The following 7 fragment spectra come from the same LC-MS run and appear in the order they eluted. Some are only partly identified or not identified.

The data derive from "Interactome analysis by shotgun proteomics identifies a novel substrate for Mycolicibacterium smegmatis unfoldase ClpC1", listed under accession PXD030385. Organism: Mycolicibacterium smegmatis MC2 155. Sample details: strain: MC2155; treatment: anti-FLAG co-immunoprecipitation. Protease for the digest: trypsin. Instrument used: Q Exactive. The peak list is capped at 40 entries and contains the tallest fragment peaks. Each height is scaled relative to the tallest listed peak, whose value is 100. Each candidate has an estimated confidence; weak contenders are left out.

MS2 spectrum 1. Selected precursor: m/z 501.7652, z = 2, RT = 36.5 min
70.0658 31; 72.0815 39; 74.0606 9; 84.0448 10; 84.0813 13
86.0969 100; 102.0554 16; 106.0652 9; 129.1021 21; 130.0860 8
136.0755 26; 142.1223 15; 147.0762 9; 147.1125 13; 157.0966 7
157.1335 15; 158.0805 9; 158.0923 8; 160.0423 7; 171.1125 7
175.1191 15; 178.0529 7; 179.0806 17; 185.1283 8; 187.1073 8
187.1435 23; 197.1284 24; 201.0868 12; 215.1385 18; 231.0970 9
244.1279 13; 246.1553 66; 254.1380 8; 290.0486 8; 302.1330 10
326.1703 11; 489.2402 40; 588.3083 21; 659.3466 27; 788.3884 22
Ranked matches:
- LTEAVGADAR: 99%
Mods: none; Backbone bonds with an ion: 6 of 9; Measured neutral mass: 1001.516 Da
Assignments: 86.0969 -> Imm-L/I, 246.1553 -> y2, 489.2402 -> y5, 72.0815 -> Imm-V, 659.3466 -> y7, 197.1284 -> b2-H2O, 187.1435 -> a2, 788.3884 -> y8, 588.3083 -> y6, 129.1021 -> internal VG-CO, 215.1385 -> b2, 102.0554 -> Imm-E, 175.1191 -> y1, 201.0868 -> internal EA, 326.1703 -> b3-H2O, 302.1330 -> internal TEA, 84.0448 -> Imm-E-H2O, 74.0606 -> Imm-T, 231.0970 -> internal TE, 158.0923 -> y1-NH3, 171.1125 -> internal AV, 157.0966 -> internal VG

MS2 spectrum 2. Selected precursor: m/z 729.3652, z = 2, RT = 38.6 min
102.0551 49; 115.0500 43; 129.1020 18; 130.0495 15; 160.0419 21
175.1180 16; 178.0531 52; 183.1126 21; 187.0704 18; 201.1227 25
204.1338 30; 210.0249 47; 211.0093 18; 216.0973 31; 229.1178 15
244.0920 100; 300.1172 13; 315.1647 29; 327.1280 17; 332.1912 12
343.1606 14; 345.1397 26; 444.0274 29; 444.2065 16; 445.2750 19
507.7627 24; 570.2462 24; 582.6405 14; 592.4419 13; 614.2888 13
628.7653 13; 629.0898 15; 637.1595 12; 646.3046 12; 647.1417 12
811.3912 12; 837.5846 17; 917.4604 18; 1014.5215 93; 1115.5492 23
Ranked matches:
- GGEVTPTNEQLQGK: 99%
Mods: none; Backbone bonds with an ion: 8 of 13; Measured neutral mass: 1456.716 Da
Assignments: 244.0920 -> b3, 1014.5215 -> y9, 102.0551 -> Imm-E, 115.0500 -> b2, 216.0973 -> a3, 204.1338 -> y2, 315.1647 -> y3-NH3, 345.1397 -> internal TNE, 201.1227 -> internal VT, 570.2462 -> internal PTNEQ, 507.7627 -> y9^2+, 183.1126 -> internal VT-H2O, 445.2750 -> y4, 187.0704 -> internal GE, 129.1020 -> y1-H2O, 917.4604 -> y8, 327.1280 -> internal TNE-H2O, 444.2065 -> b5, 229.1178 -> internal EV, 343.1606 -> b4, 332.1912 -> y3

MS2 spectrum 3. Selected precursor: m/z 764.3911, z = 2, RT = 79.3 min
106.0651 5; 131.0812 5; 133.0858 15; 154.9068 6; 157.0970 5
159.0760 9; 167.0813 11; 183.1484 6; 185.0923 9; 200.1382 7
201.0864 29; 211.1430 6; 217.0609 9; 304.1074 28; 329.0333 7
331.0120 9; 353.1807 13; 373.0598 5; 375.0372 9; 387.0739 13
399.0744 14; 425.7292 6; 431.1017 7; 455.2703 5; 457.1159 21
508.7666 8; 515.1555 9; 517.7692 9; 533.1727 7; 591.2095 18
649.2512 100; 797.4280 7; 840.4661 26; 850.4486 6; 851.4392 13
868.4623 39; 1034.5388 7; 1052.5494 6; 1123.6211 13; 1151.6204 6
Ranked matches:
- QVARPSASAPSVSAEA: 90%
Mods: none; Backbone bonds with an ion: 5 of 15; Measured neutral mass: 1526.768 Da
Assignments: 868.4623 -> b9, 201.0864 -> y2-H2O, 840.4661 -> a9, 1123.6211 -> a12, 851.4392 -> b9-NH3, 517.7692 -> b11-H2O^2+, 1034.5388 -> b11-H2O, 797.4280 -> b8, 200.1382 -> a2, 1151.6204 -> b12, 850.4486 -> b9-H2O, 1052.5494 -> b11, 425.7292 -> b9-H2O^2+, 455.2703 -> b4

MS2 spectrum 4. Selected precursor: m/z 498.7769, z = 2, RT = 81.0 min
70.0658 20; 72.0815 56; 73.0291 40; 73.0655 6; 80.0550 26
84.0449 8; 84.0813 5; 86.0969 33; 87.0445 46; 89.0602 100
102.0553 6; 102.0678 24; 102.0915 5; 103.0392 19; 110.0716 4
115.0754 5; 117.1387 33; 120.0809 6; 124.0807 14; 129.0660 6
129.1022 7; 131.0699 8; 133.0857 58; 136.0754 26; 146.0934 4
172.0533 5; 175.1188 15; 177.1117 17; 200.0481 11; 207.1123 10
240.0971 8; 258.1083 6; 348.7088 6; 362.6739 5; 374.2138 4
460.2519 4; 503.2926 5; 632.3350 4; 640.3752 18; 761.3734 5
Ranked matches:
- EQVPLASPR: 35%
Measured neutral mass: 995.539 Da
Assignments: 72.0815 -> Imm-V, 86.0969 -> Imm-L/I, 70.0658 -> Imm-P, 640.3752 -> y6, 175.1188 -> y1, 207.1123 -> y4-NH3^2+, 240.0971 -> b2-H2O, 84.0449 -> Imm-E-H2O, 102.0553 -> a1, 258.1083 -> b2

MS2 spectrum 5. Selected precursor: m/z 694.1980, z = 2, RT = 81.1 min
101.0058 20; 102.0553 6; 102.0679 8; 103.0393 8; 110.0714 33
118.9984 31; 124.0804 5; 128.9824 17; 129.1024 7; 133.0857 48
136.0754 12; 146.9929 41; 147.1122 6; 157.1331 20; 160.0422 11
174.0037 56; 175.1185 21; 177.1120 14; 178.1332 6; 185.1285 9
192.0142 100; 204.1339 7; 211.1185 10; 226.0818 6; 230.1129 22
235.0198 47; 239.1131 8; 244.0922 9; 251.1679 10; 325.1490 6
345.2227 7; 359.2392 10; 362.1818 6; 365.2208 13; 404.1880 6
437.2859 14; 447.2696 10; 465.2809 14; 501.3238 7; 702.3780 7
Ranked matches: not identified
Measured neutral mass: 1386.381 Da

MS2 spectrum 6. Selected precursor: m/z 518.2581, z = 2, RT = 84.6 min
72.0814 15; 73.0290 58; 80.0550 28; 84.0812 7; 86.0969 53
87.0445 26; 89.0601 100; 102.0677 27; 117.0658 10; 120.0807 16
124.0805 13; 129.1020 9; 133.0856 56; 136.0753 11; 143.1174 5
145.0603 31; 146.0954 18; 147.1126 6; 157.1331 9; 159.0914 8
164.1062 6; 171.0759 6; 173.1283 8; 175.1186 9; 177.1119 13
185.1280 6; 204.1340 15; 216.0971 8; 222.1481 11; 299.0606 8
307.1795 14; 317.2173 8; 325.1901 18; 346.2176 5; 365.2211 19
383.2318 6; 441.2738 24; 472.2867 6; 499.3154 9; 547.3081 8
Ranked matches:
- SGASWTEIGK: 99%
Mods: none; Backbone bonds with an ion: 6 of 9; Measured neutral mass: 1034.502 Da
Assignments: 86.0969 -> Imm-L/I, 145.0603 -> b2, 204.1340 -> y2, 117.0658 -> a2, 129.1020 -> y1-H2O, 317.2173 -> y3, 547.3081 -> y5, 216.0971 -> b3, 159.0914 -> Imm-W, 84.0812 -> Imm-K-NH3, 147.1126 -> y1

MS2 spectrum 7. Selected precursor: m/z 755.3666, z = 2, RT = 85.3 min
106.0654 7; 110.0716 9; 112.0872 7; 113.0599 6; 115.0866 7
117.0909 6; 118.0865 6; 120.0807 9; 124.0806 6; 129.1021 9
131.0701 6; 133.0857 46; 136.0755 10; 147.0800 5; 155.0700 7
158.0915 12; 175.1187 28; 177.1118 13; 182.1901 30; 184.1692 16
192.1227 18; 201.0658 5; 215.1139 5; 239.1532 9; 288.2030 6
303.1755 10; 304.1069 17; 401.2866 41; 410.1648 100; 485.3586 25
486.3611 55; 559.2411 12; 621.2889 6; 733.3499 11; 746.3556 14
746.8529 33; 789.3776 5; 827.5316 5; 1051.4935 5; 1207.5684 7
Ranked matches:
- RSGSAGTTATSTEAGR: 90%
Mods: none; Backbone bonds with an ion: 4 of 15; Measured neutral mass: 1508.719 Da
Assignments: 746.8529 -> p-NH3^2+, 175.1187 -> y1, 746.3556 -> p-H2O^2+, 158.0915 -> y1-NH3, 303.1755 -> y3, 112.0872 -> Imm-R-NH3, 1051.4935 -> y11, 789.3776 -> b9, 215.1139 -> y2-NH3